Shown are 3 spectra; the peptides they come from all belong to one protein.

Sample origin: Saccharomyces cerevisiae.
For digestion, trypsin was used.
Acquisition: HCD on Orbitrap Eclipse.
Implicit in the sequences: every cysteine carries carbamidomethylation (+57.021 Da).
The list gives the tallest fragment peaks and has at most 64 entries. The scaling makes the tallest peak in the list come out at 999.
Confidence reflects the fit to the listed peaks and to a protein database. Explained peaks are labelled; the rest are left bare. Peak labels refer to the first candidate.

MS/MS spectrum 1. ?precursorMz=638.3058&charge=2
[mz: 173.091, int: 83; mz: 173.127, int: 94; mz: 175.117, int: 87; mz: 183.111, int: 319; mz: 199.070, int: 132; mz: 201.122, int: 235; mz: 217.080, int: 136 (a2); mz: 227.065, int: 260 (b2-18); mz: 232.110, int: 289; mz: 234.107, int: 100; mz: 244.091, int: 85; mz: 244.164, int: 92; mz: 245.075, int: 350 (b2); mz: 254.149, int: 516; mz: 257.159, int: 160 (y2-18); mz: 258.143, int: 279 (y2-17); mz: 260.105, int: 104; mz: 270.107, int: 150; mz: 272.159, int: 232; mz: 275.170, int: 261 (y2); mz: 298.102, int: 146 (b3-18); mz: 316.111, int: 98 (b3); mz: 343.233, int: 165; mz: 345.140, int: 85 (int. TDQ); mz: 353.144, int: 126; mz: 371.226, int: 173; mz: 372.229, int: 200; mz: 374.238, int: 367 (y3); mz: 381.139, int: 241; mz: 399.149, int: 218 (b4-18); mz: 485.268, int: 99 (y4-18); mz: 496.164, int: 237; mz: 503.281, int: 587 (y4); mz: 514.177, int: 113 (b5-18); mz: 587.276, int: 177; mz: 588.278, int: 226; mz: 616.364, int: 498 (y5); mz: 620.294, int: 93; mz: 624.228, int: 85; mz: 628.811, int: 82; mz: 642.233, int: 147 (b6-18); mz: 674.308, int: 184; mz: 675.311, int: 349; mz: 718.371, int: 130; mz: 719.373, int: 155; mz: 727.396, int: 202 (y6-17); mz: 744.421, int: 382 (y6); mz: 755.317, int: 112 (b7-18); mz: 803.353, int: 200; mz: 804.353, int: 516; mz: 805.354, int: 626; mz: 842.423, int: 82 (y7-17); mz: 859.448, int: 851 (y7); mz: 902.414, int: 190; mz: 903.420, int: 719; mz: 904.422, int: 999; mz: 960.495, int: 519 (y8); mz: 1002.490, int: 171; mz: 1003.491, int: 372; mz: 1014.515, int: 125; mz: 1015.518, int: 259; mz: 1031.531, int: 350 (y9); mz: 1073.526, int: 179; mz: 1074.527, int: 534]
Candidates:
1) EDATDQIEVQK, 99%

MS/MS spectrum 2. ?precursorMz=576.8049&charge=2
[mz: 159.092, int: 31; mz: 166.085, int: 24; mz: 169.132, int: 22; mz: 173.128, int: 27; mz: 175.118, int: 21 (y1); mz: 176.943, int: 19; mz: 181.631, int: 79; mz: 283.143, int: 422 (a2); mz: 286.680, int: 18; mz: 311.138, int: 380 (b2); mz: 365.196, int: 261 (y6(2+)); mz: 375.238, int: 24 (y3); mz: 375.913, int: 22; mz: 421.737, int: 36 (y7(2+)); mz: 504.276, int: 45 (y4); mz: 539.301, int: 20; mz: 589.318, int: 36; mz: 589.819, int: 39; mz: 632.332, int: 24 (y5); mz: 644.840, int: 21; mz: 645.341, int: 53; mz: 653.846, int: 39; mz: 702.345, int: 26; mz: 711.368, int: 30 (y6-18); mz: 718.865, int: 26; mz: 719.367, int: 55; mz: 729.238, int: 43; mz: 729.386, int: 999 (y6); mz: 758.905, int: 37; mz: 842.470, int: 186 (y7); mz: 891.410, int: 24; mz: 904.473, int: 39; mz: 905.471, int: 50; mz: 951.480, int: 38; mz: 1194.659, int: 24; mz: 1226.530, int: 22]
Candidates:
1) FYIPQEISR, 99%

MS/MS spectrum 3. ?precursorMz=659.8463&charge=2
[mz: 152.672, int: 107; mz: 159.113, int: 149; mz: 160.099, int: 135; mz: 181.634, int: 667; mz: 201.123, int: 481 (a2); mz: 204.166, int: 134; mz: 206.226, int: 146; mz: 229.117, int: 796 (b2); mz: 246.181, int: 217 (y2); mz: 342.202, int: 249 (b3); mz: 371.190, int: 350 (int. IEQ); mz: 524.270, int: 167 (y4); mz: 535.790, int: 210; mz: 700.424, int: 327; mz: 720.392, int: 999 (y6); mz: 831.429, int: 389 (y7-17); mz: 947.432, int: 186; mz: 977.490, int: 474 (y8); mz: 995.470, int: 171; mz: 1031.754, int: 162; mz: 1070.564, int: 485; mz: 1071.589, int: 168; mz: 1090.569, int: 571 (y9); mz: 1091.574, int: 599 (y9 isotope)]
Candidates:
1) VEIEQPVYDVK, 99%

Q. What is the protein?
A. V-type proton ATPase subunit a, vacuolar isoform (VPH1, P32563).

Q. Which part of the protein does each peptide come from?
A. FYIPQEISR (19-27), EDATDQIEVQK (125-135), VEIEQPVYDVK (216-226).

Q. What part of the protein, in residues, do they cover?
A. Of the 840 residues in the protein, the peptides cover 31, or 4%.